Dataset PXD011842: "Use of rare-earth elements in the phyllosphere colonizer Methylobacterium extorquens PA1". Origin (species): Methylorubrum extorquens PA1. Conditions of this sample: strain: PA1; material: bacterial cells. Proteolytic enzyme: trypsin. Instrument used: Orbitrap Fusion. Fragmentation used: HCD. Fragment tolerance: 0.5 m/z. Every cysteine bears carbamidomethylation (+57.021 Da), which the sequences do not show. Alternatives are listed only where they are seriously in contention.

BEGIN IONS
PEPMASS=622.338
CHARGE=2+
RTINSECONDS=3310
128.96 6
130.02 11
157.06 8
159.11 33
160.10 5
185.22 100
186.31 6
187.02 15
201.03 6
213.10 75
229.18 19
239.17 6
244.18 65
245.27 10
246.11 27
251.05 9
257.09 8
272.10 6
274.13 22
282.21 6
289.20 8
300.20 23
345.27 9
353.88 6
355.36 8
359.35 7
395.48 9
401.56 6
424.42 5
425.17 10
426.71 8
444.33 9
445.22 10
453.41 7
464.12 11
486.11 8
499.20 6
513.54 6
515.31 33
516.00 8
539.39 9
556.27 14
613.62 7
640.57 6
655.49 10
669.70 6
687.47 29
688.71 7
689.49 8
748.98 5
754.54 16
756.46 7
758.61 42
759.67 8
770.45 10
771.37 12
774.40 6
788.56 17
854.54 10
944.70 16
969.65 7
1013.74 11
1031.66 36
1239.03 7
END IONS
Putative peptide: IVSWATAGVDPK [high]
Modifications: none; Explained intensity: 55%; Precursor neutral mass: 1242.661 Da
Peaks accounted for: 244.18 -> y2 +PK | 359.35 -> y3 +D | 515.31 -> y5 +GV | 687.47 -> y7 +TA | 758.61 -> y8 +A | 944.70 -> y9 +W | 1031.66 -> y10 +S | 213.10 -> b2 +IV | 300.20 -> b3 +S | 486.11 -> b4 +W | 130.02 -> y1-NH3 | 282.21 -> b3-H2O | 539.39 -> b5-H2O | 640.57 -> b6-H2O | 185.22 -> a2 | 272.10 -> a3 | 613.62 -> precursor-H2O 2+ | 159.11 -> Imm-W | 759.67 -> y8 isotope